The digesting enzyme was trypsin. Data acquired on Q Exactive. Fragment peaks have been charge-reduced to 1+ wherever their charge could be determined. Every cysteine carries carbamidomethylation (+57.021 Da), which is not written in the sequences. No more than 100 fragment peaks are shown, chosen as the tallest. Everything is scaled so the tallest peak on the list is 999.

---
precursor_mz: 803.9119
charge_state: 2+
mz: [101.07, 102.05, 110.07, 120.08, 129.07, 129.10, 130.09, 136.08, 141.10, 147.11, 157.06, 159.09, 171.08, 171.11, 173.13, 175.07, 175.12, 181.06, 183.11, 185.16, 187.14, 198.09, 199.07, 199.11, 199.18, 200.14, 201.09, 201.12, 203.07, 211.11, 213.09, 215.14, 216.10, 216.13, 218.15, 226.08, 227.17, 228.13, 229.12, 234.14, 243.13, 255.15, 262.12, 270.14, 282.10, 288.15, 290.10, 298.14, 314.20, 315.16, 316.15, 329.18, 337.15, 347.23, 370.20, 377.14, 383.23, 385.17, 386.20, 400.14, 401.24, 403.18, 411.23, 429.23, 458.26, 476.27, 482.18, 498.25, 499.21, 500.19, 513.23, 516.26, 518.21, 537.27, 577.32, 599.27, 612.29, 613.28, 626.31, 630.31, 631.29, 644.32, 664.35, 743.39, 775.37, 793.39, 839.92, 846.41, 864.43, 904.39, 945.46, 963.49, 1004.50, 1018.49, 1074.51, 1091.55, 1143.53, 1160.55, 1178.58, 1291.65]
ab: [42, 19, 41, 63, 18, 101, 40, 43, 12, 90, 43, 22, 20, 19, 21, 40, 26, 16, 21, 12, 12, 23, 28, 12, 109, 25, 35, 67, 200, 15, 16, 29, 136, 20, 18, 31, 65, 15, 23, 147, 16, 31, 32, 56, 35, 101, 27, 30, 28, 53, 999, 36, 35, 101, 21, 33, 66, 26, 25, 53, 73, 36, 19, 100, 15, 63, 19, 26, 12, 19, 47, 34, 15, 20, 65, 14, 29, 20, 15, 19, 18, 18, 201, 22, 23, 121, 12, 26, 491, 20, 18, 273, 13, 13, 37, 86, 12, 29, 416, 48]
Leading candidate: SDLISQVAESTELSK - very high
Order not shown by the fragments: S1-D2
Ion assignments: y(1)+ 147.11 | y(2)+ 234.14 | y(3)+ 347.23 | y(4)+ 476.27 | y(5)+ 577.32 | y(6)+ 664.35 | y(7)+ 793.39 | y(8)+ 864.43 | y(9)+ 963.49 | y(10)+ 1091.55 | y(11)+ 1178.58 | b(2)+ 203.07 | b(3)+ 316.15 | b(4)+ 429.23 | b(5)+ 516.26 | b(6)+ 644.32 | b(7)+ 743.39 | y(1)-H2O+ 129.10 | y(1)-NH3+ 130.09 | y(2)-H2O+ 216.13 | y(4)-H2O+ 458.26 | y(7)-H2O+ 775.37 | y(8)-H2O+ 846.41 | y(10)-NH3+ 1074.51 | y(10)-H2O++ 537.27 | b(3)-H2O+ 298.14 | b(4)-H2O+ 411.23 | b(5)-H2O+ 498.25 | b(6)-H2O+ 626.31 | a(2)+ 175.07 | a(3)+ 288.15 | a(4)+ 401.24 | int. VA 171.11 | int. IS-CO 173.13 | int. IS-H2O 183.11 | int. SQ-H2O 198.09 | int. LI-CO 199.18 | int. QV-CO 200.14 | int. AE 201.09 | int. IS 201.12 | int. EL-CO 215.14 | int. SQ 216.10 | int. LI 227.17 | int. QV 228.13 | int. DL 229.12 | int. EL 243.13 | int. LIS 314.20 | int. SQV 315.16 | int. ISQ 329.18 | int. SQVA 386.20 | immonium Q 101.07 | immonium E 102.05